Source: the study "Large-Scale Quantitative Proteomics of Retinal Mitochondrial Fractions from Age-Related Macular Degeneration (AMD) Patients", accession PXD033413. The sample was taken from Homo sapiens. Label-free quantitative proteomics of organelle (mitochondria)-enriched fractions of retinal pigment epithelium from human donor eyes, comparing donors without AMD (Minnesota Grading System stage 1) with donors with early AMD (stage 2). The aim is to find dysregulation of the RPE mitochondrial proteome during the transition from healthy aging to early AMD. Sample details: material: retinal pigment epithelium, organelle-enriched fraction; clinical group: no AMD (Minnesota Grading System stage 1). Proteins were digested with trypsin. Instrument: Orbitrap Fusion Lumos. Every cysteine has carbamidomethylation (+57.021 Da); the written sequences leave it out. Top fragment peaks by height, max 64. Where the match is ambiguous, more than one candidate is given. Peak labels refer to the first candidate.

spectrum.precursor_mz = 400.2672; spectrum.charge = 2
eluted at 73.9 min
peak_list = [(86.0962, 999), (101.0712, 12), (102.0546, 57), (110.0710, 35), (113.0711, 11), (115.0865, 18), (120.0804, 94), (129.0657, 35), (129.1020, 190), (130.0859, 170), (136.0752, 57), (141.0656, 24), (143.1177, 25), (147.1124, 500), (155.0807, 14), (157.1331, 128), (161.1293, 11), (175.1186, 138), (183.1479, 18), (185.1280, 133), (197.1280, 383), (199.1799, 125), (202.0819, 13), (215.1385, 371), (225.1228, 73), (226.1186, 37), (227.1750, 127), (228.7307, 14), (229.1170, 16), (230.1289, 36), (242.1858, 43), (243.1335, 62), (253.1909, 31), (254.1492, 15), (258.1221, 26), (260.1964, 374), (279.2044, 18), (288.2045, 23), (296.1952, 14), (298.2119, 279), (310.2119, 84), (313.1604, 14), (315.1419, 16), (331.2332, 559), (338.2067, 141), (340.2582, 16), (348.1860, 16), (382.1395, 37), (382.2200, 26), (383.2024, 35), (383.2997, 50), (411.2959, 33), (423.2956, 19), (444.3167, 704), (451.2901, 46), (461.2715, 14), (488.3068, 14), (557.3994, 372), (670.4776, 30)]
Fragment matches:
ion	m/z
y1 +K	147.1124
y2 +I	260.1964
y3 +A	331.2332
y4 +L	444.3167
y5 +I	557.3994
y5^2	279.2044
b2 +EL	243.1335
y1-18	129.1020
y1-17	130.0859
y2-18	242.1858
b2-18	225.1228
b3-18	338.2067
b4-18	451.2901
a1	102.0546
a2	215.1385
LA-28 internal	157.1331
LA internal	185.1280
LI-28 internal	199.1799
LI internal	227.1750
ILA internal	298.2119
LIL internal	340.2582
LILA internal	411.2959
imm L/I	86.0962
Matches:
#1 ELILAIK | 98%
PTMs: none; Monoisotopic mass: 798.5215 Da; Precursor error: -2.1 ppm; Intensity explained: 79%; Bonds covered: 5 of 6; Observed mass: 798.520 Da; Order not shown by the fragments: E1-L2